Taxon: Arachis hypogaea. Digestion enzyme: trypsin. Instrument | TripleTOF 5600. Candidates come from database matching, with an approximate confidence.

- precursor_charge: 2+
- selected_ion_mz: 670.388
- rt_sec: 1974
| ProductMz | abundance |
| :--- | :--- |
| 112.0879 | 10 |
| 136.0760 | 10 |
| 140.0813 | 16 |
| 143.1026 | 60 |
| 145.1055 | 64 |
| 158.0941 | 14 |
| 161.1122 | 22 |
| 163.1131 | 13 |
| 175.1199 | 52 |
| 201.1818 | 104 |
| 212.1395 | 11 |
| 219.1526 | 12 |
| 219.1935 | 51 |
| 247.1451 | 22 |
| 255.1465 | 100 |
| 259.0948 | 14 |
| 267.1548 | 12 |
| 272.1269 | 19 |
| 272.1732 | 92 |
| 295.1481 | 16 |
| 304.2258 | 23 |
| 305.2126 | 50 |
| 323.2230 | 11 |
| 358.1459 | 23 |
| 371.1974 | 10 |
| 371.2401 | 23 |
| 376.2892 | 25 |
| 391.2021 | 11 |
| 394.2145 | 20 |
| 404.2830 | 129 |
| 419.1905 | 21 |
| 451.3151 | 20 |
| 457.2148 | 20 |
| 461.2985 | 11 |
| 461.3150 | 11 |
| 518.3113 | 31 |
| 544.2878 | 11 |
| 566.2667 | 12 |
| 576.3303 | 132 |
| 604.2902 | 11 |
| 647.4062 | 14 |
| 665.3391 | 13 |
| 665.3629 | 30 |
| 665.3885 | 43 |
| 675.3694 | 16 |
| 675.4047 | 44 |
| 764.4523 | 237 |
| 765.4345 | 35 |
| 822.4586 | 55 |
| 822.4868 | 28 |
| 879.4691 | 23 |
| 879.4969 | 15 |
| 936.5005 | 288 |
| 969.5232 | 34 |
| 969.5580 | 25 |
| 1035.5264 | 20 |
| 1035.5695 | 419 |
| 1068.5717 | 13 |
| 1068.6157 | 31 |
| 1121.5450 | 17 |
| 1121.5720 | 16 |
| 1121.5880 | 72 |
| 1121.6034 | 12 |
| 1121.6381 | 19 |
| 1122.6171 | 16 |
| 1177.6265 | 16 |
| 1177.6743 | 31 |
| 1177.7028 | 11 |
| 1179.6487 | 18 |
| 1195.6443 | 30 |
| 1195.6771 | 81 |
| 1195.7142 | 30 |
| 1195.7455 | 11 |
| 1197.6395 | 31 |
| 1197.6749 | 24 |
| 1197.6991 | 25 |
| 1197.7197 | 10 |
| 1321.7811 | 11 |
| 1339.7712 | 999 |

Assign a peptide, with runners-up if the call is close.
[iTRAQ8plex]-VGDVFFVPR
Conf.: 0.99
Alternatives: none close

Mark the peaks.
Imm-R-NH3 = 112.0879 | y1-NH3 = 158.0941 | y1 = 175.1199 | y2-NH3 = 255.1465 | internal-GDV = 272.1269 | y2 = 272.1732 | cleaved tag = 305.2126 | y3 = 371.2401 | a1 = 376.2892 | internal-VFF = 394.2145 | b1 = 404.2830 | b2 = 461.2985 | y4 = 518.3113 | b3 = 576.3303 | a4 = 647.4062 | y5 = 665.3885 | b4 = 675.4047 | y6 = 764.4523 | b5 = 822.4586 | y7 = 879.4691 | y8 = 936.5005 | b6 = 969.5232 | b7 = 1068.6157 | p = 1339.7712